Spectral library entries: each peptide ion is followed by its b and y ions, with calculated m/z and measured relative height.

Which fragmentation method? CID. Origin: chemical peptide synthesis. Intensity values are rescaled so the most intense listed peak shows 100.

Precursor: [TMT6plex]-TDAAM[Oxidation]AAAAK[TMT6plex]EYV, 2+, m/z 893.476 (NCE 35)
(753.405 100.0) b11(2+),
(446.245 97.0) b2,
(834.937 80.8) b12(2+),
(688.884 45.5) b10(2+),
(980.561 43.4) y7,
(1051.599 40.4) y8,
(838.487 39.4) y5,
(909.524 38.4) y6,
(1340.708 38.4) y11,
(588.319 34.4) b4,
(767.450 30.3) y4,
(517.282 28.3) b3,
(948.466 21.2) b8,
(735.354 18.2) b5,
(806.392 18.2) b6,
(877.429 17.2) b7,
(1019.503 12.1) b9,
(1269.671 11.1) y10,
(331.218 9.1) b1,
(1198.634 9.1) y9,
(1455.735 8.1) y12

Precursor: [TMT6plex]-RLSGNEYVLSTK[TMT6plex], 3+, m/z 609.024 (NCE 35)
(677.440 100.0) y4,
(674.875 37.0) b10(2+),
(776.508 21.7) y5,
(1049.558 15.2) b7,
(1148.626 15.2) b8,
(886.494 8.7) b6,
(939.571 8.7) y6,
(725.399 6.5) b11(2+),
(322.208 4.3) b4(2+),
(564.355 4.3) y3,
(591.832 2.2) y8(2+),
(757.452 2.2) b5

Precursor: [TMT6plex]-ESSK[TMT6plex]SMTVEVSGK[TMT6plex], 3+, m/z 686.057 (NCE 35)
(719.387 100.0) b9(2+),
(520.329 42.0) y3,
(768.921 41.0) b10(2+),
(619.398 32.0) y4,
(654.865 29.0) b8(2+),
(748.440 25.0) y5,
(605.331 24.0) b7(2+),
(849.479 23.0) y12(2+),
(812.437 19.0) b11(2+),
(433.297 16.0) y2,
(554.807 14.0) b6(2+),
(489.287 12.0) b5(2+),
(847.509 12.0) y6,
(948.556 11.0) y7,
(583.818 10.0) y9(2+),
(540.302 7.0) y8(2+),
(359.213 5.0) b1,
(376.276 5.0) y1,
(445.771 4.0) b4(2+),
(446.245 4.0) b2,
(840.948 4.0) b12(2+),
(762.447 3.0) y10(2+),
(805.963 3.0) y11(2+),
(1079.597 3.0) y8,
(1166.629 3.0) y9,
(533.277 2.0) b3,
(1108.607 1.0) b6,
(1209.655 1.0) b7,
(1437.766 1.0) b9

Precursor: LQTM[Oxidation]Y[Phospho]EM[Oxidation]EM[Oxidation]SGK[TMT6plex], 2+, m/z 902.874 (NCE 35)
(782.303 100.0) y10(2+),
(862.305 78.0) b6,
(520.329 29.0) y3,
(433.297 18.0) y2,
(796.407 16.0) y5,
(667.365 15.0) y4,
(943.443 15.0) y6,
(1072.485 13.0) y7,
(1315.515 11.0) y8,
(376.276 10.0) y1,
(733.263 9.0) b5,
(846.332 7.0) y11(2+),
(1009.341 7.0) b7,
(731.779 6.0) y9(2+),
(1138.383 5.0) b8,
(1285.419 5.0) b9,
(1462.550 5.0) y9,
(658.261 3.0) y8(2+),
(1563.598 3.0) y10,
(472.225 2.0) y6(2+),
(490.233 2.0) b4,
(1372.451 2.0) b10,
(1429.472 2.0) b11,
(343.198 1.0) b3

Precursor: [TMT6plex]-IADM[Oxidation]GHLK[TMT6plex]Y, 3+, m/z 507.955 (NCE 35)
(529.318 100.0) b3,
(435.721 95.2) b6(2+),
(539.339 80.9) y2,
(497.273 66.6) y6(2+),
(652.423 61.9) y3,
(395.245 28.6) y4(2+),
(492.263 28.6) b7(2+),
(733.375 14.3) b5,
(423.755 4.8) y5(2+)

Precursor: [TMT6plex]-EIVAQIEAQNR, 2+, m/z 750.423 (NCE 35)
(929.480 100.0) y8,
(1028.548 87.0) y9,
(488.258 85.0) y4,
(359.213 83.0) b1,
(1012.588 82.0) b7,
(571.365 80.0) b3,
(472.297 79.0) b2,
(770.461 75.0) b5,
(1141.632 66.0) y10,
(642.402 48.0) b4,
(883.545 45.0) b6,
(858.443 31.0) y7,
(730.384 27.0) y6,
(617.300 25.0) y5,
(1083.625 20.0) b8,
(1325.726 14.0) b10,
(1211.683 12.0) b9,
(417.220 4.0) y3,
(289.162 3.0) y2,
(365.696 2.0) y6(2+)

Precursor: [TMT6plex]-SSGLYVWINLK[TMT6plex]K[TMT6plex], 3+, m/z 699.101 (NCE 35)
(960.661 100.0) y4,
(836.472 84.4) b6,
(737.403 57.8) b5,
(480.834 52.2) y4(2+),
(679.950 52.2) y7(2+),
(846.618 45.6) y3,
(376.276 43.3) y1,
(630.416 42.2) y6(2+),
(733.534 40.0) y2,
(761.482 36.7) y8(2+),
(1022.551 35.5) b7,
(574.340 32.2) b4,
(860.514 32.2) b11(2+),
(890.050 30.0) y11(2+),
(537.376 27.8) y5(2+),
(1073.745 18.9) y5,
(423.812 15.6) y3(2+),
(1135.635 14.4) b8,
(1259.824 13.3) y6,
(461.256 11.1) b3,
(317.202 10.0) b1,
(404.234 7.8) b2,
(1249.678 7.8) b9,
(367.270 6.7) y2(2+),
(818.024 4.4) y9(2+),
(1358.892 4.4) y7,
(1362.762 4.4) b10

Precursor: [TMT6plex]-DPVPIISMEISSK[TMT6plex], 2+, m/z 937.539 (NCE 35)
(1333.760 100.0) y10,
(541.318 75.0) b3,
(345.197 66.0) b1,
(1529.881 65.0) y12,
(1010.539 53.0) y7,
(550.340 37.0) y3,
(864.539 35.0) b6,
(1123.623 35.0) y8,
(751.455 31.0) b5,
(663.424 28.0) y4,
(376.276 25.0) y1,
(792.466 20.0) y5,
(1211.654 18.0) b9,
(442.250 17.0) b2,
(923.507 16.0) y6,
(463.308 14.0) y2,
(667.384 10.0) y10(2+),
(1324.738 8.0) b10,
(638.371 7.0) b4,
(951.571 7.0) b7,
(1236.707 7.0) y9,
(1498.802 6.0) b12,
(1082.612 5.0) b8,
(765.444 4.0) y12(2+),
(505.773 3.0) y7(2+),
(562.315 3.0) y8(2+),
(1411.770 3.0) b11,
(1432.828 3.0) y11,
(618.857 2.0) y9(2+),
(462.257 1.0) y6(2+)

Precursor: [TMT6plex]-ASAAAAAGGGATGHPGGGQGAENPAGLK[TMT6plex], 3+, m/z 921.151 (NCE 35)
(741.399 100.0) y14(2+),
(1481.791 58.0) y14,
(714.471 44.0) y5,
(1280.654 43.0) b14,
(640.831 36.0) b14(2+),
(888.963 24.0) y17(2+),
(1024.491 24.0) b23(2+),
(828.514 23.0) y6,
(672.388 22.0) b6,
(967.469 22.0) b22(2+),
(1143.596 22.0) b13,
(743.425 21.0) b7,
(838.919 21.0) b19(2+),
(1086.574 18.0) b12,
(601.351 17.0) b5,
(1010.014 17.0) y21(2+),
(1085.615 15.0) y9,
(376.276 14.0) y1,
(1045.532 14.0) y22(2+),
(546.381 13.0) y3,
(800.446 13.0) b8,
(1193.589 13.0) b27(2+),
(957.557 12.0) y7,
(985.526 12.0) b11,
(530.314 11.0) b4,
(1108.536 10.0) b25(2+),
(867.430 9.0) b20(2+),
(902.948 9.0) b21(2+),
(1327.717 9.0) y12,
(746.379 8.0) b17(2+),
(809.929 8.0) y15(2+),
(857.468 8.0) b9,
(1116.570 8.0) y24(2+),
(617.418 7.0) y4,
(774.889 7.0) b18(2+),
(1137.047 7.0) b26(2+),
(1231.123 7.0) y27(2+),
(1384.738 7.0) y13,
(459.276 6.0) b3,
(1028.594 6.0) y8,
(1270.695 6.0) y11,
(717.868 5.0) b16(2+),
(981.503 5.0) y20(2+),
(1081.051 5.0) y23(2+),
(1187.607 5.0) y26(2+),
(489.360 4.0) y2,
(952.992 4.0) y19(2+),
(1073.017 4.0) b24(2+),
(1152.088 4.0) y25(2+),
(388.239 3.0) b2,
(1213.674 3.0) y10,
(301.207 2.0) b1,
(543.311 2.0) y9(2+),
(689.357 2.0) b15(2+),
(692.873 2.0) y13(2+),
(914.489 2.0) b10,
(607.341 1.0) y10(2+),
(635.851 1.0) y11(2+),
(1548.772 1.0) b18,
(1618.850 1.0) y15,
(1675.871 1.0) y16

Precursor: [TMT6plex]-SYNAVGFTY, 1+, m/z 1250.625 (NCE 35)
(764.414 100.0) b5,
(968.504 94.0) b7,
(665.346 82.0) b4,
(1069.552 64.0) b8,
(821.435 62.0) b6,
(594.308 48.0) b3,
(480.266 9.0) b2

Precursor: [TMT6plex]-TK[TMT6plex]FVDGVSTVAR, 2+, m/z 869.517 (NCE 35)
(689.394 100.0) y7,
(1049.640 82.0) b5,
(1050.558 50.0) y10,
(688.476 11.0) b2,
(782.461 7.0) b11(2+),
(903.489 7.0) y9,
(1563.915 7.0) b11,
(804.421 6.0) y8,
(697.408 5.0) b9(2+),
(746.942 5.0) b10(2+),
(603.368 4.0) b7(2+),
(646.884 4.0) b8(2+),
(835.544 4.0) b3,
(934.613 4.0) b4,
(704.411 3.0) y11(2+),
(533.304 2.0) y5,
(1106.661 2.0) b6,
(1205.729 2.0) b7,
(1407.816 2.0) y11,
(331.218 1.0) b1,
(446.272 1.0) y4,
(553.834 1.0) b6(2+),
(632.373 1.0) y6,
(1292.761 1.0) b8,
(1492.878 1.0) b10

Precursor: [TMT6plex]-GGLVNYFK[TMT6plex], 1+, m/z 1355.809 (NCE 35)
(980.540 100.0) b7,
(833.472 92.0) b6,
(800.450 72.0) y4,
(670.409 67.0) b5,
(1069.624 36.0) y7,
(686.407 31.0) y3,
(899.519 30.0) y5,
(523.344 29.0) y2,
(556.366 29.0) b4,
(457.297 18.0) b3,
(1012.603 9.0) y6,
(376.276 2.0) y1

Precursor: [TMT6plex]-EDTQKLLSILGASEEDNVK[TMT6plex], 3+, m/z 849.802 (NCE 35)
(1086.565 100.0) b18(2+),
(376.276 63.1) y1,
(833.457 63.1) y5,
(560.788 42.1) y8(2+),
(704.414 36.8) y4,
(749.938 31.6) b12(2+),
(831.441 31.6) b5,
(1049.531 31.6) y7,
(1177.590 31.6) y9,
(589.387 26.3) y3,
(793.454 26.3) b13(2+),
(962.499 26.3) y6,
(685.908 21.1) b10(2+),
(475.344 15.8) y2,
(703.346 15.8) b4,
(714.419 15.8) b11(2+),
(922.496 15.8) b15(2+),
(944.525 15.8) b6,
(980.010 15.8) b16(2+),
(1037.583 15.8) y17(2+),
(572.824 10.5) b8(2+),
(629.366 10.5) b9(2+),
(645.841 10.5) y10(2+),
(702.383 10.5) y11(2+),
(802.441 10.5) y13(2+),
(923.030 10.5) y15(2+),
(1037.031 10.5) b17(2+),
(1057.609 10.5) b7,
(1120.568 10.5) y8,
(1370.809 10.5) b10,
(529.308 5.3) b7(2+),
(987.059 5.3) y16(2+),
(1144.641 5.3) b8,
(1257.725 5.3) b9,
(1290.674 5.3) y10

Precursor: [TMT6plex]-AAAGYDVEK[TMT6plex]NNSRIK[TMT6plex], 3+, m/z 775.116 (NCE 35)
(659.422 100.0) y7(2+),
(1012.070 57.0) y14(2+),
(976.552 38.0) y13(2+),
(1006.504 29.0) b8,
(723.943 24.0) y8(2+),
(739.406 22.0) b10(2+),
(941.033 22.0) y12(2+),
(376.276 19.0) y1,
(917.994 18.0) b13(2+),
(301.207 17.0) b1,
(372.244 17.0) b2,
(778.393 17.0) b6,
(974.536 16.0) b14(2+),
(443.282 13.0) b3,
(830.991 13.0) y10(2+),
(489.360 12.0) y2,
(500.303 12.0) b4,
(732.493 12.0) y4,
(663.366 11.0) b5,
(912.523 11.0) y11(2+),
(960.579 11.0) y6,
(796.428 10.0) b11(2+),
(846.536 8.0) y5,
(877.462 8.0) b7,
(682.385 6.0) b9(2+),
(645.461 5.0) y3,
(839.944 4.0) b12(2+),
(1317.837 4.0) y7,
(366.750 2.0) y4(2+),
(423.772 2.0) y5(2+),
(1363.762 2.0) b9,
(480.793 1.0) y6(2+),
(1446.879 1.0) y8,
(1545.948 1.0) y9,
(1591.848 1.0) b11